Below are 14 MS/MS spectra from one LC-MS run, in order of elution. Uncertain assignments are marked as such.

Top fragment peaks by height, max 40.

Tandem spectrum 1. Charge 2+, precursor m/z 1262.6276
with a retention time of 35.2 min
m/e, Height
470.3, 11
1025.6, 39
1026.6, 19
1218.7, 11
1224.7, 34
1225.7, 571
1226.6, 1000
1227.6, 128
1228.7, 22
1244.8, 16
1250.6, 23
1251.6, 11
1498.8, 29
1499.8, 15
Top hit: KELQAEATSSNNPGAPGTNSVPEPK with an M+1 precursor (toss-up)
Peaks accounted for: {"y4": 470.3, "y10": 1025.6, "y10 13C": 1026.6, "y13": 1250.6, "y13 13C": 1251.6, "b15": 1498.8, "b15 13C": 1499.8}

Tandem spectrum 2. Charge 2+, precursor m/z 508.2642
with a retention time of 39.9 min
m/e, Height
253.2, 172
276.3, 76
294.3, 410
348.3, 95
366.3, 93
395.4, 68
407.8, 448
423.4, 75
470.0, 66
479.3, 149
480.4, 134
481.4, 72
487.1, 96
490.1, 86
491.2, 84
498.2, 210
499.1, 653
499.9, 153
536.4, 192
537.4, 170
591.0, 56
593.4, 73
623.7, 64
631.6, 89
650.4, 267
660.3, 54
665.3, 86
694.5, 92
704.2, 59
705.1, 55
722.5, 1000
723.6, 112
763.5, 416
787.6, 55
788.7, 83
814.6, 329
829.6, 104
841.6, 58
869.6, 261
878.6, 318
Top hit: HDIIGE[+57.0215]FK (likely)
Peaks accounted for: {"b2": 253.2, "y2-H2O": 276.3, "y2": 294.3, "b3-H2O": 348.3, "b3": 366.3, "b4": 479.3, "y3": 480.4, "parent-H2O++": 499.1, "b5": 536.4, "y4": 537.4, "y5": 650.4, "b6": 722.5, "b6 13C": 723.6, "y6": 763.5, "a7": 841.6, "b7": 869.6, "y7": 878.6}

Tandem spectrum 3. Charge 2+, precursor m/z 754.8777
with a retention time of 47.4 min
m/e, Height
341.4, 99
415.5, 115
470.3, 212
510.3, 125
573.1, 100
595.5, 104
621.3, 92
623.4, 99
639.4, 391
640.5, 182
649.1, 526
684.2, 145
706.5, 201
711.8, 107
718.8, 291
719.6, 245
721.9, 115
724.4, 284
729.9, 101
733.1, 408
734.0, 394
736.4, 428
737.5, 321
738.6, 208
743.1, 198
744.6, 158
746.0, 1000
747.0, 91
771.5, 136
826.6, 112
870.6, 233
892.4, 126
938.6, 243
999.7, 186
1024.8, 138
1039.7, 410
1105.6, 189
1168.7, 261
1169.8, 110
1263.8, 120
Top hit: PDKETSLVEAYEK (near certain)
Source protein: Dihydropyrimidinase-related protein 5 (Dpysl5, Q9EQF6); Residues: 103-115; Residues whose order the peaks leave open: S6-L7, A10-K13
Peaks accounted for: {"b3": 341.4, "b4": 470.3, "y4": 510.3, "y5": 639.4, "y5 13C": 640.5, "y11++": 649.1, "y12++": 706.5, "parent-H2O++": 746.0, "b7": 771.5, "b8": 870.6, "y8": 938.6, "b9": 999.7, "y9": 1039.7, "y10": 1168.7, "y10 13C": 1169.8}

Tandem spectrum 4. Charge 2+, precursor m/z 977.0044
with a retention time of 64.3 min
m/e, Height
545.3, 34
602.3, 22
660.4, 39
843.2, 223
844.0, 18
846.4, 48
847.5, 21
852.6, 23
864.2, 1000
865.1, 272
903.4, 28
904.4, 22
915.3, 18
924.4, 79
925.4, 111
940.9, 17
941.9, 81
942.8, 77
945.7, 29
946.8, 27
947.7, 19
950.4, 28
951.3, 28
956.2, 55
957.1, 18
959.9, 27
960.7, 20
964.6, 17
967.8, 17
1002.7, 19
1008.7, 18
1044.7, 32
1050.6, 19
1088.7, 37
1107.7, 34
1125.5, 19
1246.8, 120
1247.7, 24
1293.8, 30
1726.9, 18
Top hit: unassigned

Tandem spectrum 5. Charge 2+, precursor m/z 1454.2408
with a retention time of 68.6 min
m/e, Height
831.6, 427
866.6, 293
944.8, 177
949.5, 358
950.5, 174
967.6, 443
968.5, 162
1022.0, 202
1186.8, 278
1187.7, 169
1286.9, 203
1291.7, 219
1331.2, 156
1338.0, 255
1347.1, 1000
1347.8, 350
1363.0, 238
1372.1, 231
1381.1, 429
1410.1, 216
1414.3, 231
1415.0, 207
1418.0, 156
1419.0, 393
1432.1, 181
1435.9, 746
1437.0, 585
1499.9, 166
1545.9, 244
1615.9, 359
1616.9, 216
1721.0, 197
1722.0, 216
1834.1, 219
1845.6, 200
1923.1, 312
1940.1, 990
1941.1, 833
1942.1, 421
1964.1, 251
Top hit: VDHESLNATPQVAMQVLEIHYTPSVK with an M+1 precursor (likely); alternatively VDHESLNATPQVAMQ[+0.9840]VLEIHYTPSVK (long shot)
The 1 Da shift has two readings: isotope or deamidation.
Source protein: Cell adhesion molecule 2 (Cadm2, Q8BLQ9); Residues: 205-230
Peaks accounted for for the first candidate: {"y7": 831.6, "b8": 866.6, "y8": 944.8, "b9-H2O": 949.5, "b9": 967.6, "b9 13C": 968.5, "y10": 1186.8, "y10 13C": 1187.7, "b12": 1291.7, "b24++": 1331.2, "y24-H2O++": 1338.0, "y24++": 1347.1, "b25++": 1381.1, "y14": 1615.9, "y14 13C": 1616.9, "b16": 1721.0, "b16 13C": 1722.0, "b17": 1834.1, "y17-NH3": 1923.1, "y17": 1940.1, "y17 13C": 1941.1}

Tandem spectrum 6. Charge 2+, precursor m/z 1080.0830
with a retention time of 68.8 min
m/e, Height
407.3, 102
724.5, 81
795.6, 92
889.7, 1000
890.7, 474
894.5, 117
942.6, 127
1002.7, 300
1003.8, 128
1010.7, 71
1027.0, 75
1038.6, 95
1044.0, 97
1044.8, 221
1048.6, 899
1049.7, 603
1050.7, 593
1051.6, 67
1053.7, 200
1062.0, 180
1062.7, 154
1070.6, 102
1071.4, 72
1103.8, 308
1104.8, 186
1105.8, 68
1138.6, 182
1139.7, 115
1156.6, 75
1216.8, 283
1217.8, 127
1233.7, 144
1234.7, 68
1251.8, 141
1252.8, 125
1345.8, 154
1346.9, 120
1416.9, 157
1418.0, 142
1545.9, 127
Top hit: ELELQEAELTLPSLGKPYK with an M+1 precursor (very likely)
Source protein: Excitatory amino acid transporter 4 (Slc1a6, O35544); Residues: 523-541; Residues whose order the peaks leave open: E1-Q5, P12-K16, P17-K19
Peaks accounted for: {"y3": 407.3, "b6-H2O": 724.5, "b7-H2O": 795.6, "y8": 889.7, "y8 13C": 890.7, "b8": 942.6, "y9": 1002.7, "y9 13C": 1003.8, "b9-NH3": 1038.6, "parent-H2O++": 1070.6, "y10": 1103.8, "y10 13C": 1104.8, "b10-H2O": 1138.6, "b10-H2O 13C": 1139.7, "b10": 1156.6, "y11": 1216.8, "y11 13C": 1217.8, "b11-H2O": 1251.8, "y12": 1345.8, "y12 13C": 1346.9, "y13": 1416.9, "y13 13C": 1418.0, "y14": 1545.9}

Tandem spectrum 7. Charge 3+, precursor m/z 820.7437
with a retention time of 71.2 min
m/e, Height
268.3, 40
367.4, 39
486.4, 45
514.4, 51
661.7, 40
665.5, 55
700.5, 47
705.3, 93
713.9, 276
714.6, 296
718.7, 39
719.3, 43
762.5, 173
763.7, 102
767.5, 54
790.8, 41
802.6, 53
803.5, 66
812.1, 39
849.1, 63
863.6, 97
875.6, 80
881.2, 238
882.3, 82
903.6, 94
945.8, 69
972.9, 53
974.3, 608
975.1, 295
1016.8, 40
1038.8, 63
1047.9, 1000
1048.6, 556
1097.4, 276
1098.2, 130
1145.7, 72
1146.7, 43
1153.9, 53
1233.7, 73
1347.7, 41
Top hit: GPLVFGEPIAASLGTDGTH[+57.0215]YWSK (long shot); alternatively GPLVFGEPIAASLGTD[+57.0215]GTHYWSK (long shot)
The fragments leave the site open.
Peaks accounted for for the first candidate: {"b3": 268.3, "b4": 367.4, "b5": 514.4, "b7": 700.5, "y12++": 705.3, "y16++": 881.2, "y17++": 945.8, "y18++": 974.3, "y19++": 1047.9, "y20++": 1097.4, "y21++": 1153.9}

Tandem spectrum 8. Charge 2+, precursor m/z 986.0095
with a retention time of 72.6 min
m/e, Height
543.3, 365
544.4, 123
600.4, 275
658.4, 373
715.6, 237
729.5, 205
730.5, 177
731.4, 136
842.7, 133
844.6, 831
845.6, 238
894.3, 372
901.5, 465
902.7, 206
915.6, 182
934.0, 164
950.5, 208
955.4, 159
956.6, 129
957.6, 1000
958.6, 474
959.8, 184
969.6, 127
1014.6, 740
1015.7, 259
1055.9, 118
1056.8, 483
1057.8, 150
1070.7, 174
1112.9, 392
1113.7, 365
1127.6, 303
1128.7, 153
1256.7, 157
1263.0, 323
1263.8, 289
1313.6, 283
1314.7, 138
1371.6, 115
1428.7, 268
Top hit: unidentified

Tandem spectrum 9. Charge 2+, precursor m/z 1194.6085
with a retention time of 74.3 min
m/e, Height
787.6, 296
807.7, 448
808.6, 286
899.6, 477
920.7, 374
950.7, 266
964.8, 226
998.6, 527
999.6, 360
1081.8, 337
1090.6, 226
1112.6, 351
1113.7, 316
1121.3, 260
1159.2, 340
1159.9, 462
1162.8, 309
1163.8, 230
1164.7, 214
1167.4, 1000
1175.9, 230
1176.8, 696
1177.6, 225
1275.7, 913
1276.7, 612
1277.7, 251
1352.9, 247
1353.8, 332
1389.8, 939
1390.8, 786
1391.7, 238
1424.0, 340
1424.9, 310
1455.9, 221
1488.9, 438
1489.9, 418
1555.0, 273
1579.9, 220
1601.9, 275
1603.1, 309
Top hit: GEDEELLIVNPENNSLALVYR with an M+1 precursor (toss-up)
Peaks accounted for: {"b8": 899.6, "b9": 998.6, "b9 13C": 999.6, "b10": 1112.6, "y11": 1275.7, "y11 13C": 1276.7, "y12": 1389.8, "y12 13C": 1390.8, "y13": 1488.9, "y13 13C": 1489.9, "y14": 1601.9, "y14 13C": 1603.1}

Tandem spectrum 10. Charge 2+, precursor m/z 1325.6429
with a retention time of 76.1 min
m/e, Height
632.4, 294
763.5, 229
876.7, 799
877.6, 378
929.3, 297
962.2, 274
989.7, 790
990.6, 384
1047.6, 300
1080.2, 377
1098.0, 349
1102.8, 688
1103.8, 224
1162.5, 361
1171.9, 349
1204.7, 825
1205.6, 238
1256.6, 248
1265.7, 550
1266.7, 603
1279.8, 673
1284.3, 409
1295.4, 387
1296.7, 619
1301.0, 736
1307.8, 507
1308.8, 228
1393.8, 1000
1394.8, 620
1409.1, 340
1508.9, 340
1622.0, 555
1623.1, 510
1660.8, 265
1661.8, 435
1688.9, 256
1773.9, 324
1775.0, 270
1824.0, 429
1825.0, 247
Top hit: YYENQQSDLDKYIILMTLQDR with an M+1 precursor (toss-up); alternatively YYEN[+0.9840]QQSDLDKYIILMTLQDR (long shot); alternatively YYENQQ[+0.9840]SDLDKYIILMTLQDR (long shot); alternatively YYENQ[+0.9840]QSDLDKYIILMTLQDR (long shot)
The 1 Da shift has two readings: isotope or deamidation.
Source protein: NADP-dependent malic enzyme, mitochondrial (Me3, Q8BMF3); Residues: 96-116
Peaks accounted for for the first candidate: {"y5": 632.4, "y6": 763.5, "y7": 876.7, "y7 13C": 877.6, "y8": 989.7, "y8 13C": 990.6, "y18++": 1098.0, "y9": 1102.8, "y9 13C": 1103.8, "y19++": 1162.5, "b10": 1256.6, "y10": 1265.7, "y11": 1393.8, "y11 13C": 1394.8, "y12": 1508.9, "y13": 1622.0, "y13 13C": 1623.1, "b13": 1660.8, "b14": 1773.9, "b14 13C": 1775.0, "y15": 1824.0, "y15 13C": 1825.0}

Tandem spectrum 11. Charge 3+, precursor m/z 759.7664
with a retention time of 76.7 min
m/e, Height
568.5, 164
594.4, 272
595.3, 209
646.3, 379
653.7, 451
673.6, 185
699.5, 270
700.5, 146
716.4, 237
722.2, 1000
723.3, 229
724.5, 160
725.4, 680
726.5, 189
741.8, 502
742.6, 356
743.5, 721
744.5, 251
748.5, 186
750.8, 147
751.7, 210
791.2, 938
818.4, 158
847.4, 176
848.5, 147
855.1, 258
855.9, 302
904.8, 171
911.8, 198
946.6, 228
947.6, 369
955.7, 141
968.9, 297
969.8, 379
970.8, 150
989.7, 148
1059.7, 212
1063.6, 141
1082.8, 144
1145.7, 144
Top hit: no confident match

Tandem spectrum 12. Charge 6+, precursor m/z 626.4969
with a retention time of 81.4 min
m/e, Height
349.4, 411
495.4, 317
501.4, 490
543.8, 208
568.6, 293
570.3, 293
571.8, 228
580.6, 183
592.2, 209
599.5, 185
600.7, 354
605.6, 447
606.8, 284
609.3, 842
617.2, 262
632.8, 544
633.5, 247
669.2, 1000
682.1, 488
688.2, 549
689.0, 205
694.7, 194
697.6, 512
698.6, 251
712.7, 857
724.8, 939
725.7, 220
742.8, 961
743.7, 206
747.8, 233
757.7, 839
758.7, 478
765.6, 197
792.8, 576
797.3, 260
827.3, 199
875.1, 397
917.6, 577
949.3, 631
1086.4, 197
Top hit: FVHTSFHGVGHDYVQLAFQVFGFKPPIPVPEQK with an M+1 precursor (toss-up)
Peaks accounted for: {"y6++": 349.4, "y4": 501.4, "y5": 600.7, "b16+++": 609.3, "b17+++": 632.8, "y12++": 669.2, "y6": 697.6, "y6 13C": 698.6, "y13++ or b13++": 742.8, "b14++": 792.8, "b24+++": 917.6, "b19++": 1086.4}

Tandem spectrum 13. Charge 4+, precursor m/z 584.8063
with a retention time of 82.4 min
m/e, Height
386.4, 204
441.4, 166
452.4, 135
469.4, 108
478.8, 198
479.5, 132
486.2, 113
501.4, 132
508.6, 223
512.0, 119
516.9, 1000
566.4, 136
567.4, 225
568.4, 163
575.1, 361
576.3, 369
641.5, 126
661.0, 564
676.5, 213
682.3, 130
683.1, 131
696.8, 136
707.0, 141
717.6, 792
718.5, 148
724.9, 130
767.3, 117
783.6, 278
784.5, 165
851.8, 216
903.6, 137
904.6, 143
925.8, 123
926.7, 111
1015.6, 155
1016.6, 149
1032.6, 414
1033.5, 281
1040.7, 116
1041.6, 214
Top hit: KFDLGQDVIDFTGH[+57.0215]ALALYR (long shot); alternatively KFDLGQDVID[+57.0215]FTGHALALYR (long shot)
The fragments leave the site open.
Peaks accounted for for the first candidate: {"b8++": 452.4, "y8++": 479.5, "b4-H2O": 486.2, "b10++": 566.4, "y11++": 661.0, "y12++": 717.6, "y13++": 767.3, "b15++": 851.8, "b8": 903.6, "y9-H2O": 1040.7, "y9-NH3": 1041.6}

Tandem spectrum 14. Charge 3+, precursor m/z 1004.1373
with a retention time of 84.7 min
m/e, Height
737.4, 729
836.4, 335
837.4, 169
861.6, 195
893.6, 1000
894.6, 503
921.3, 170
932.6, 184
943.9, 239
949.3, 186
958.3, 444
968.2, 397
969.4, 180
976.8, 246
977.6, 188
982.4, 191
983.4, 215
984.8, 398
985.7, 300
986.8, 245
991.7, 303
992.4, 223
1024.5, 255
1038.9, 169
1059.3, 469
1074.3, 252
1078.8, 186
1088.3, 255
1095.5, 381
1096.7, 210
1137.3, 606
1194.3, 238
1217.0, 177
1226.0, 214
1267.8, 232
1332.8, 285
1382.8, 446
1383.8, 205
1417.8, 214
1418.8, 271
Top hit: SKDVVDYSEENFAIVFAAMGVNM[+15.9949]ETAR with an M+1 precursor (toss-up); alternatively SKDVVDYSEEN[+0.9840]FAIVFAAMGVNM[+15.9949]ETAR (long shot)
The 1 Da shift has two readings: isotope or deamidation.
Peaks accounted for for the first candidate: {"y6": 737.4, "y7": 836.4, "y7 13C": 837.4, "y8": 893.6, "b17++": 958.3, "b18-H2O++": 984.8, "y9": 1024.5, "b19++": 1059.3, "b20-H2O++": 1078.8, "y10": 1095.5, "y10 13C": 1096.7, "b21++": 1137.3, "b22++": 1194.3, "b23++": 1267.8, "b25++": 1382.8}

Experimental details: The sample is from Mus musculus. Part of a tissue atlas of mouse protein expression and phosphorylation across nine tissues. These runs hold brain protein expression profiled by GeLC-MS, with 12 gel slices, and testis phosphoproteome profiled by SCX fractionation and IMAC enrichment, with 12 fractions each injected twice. Recorded for this sample: run type: fraction series; material: brain; extract: whole proteome, in-gel tryptic digest; fraction: 7. Digestion enzyme: trypsin. Instrument and fragmentation method: LTQ Orbitrap, CID. Fragment masses are of low resolution, good to about 0.5 m/z.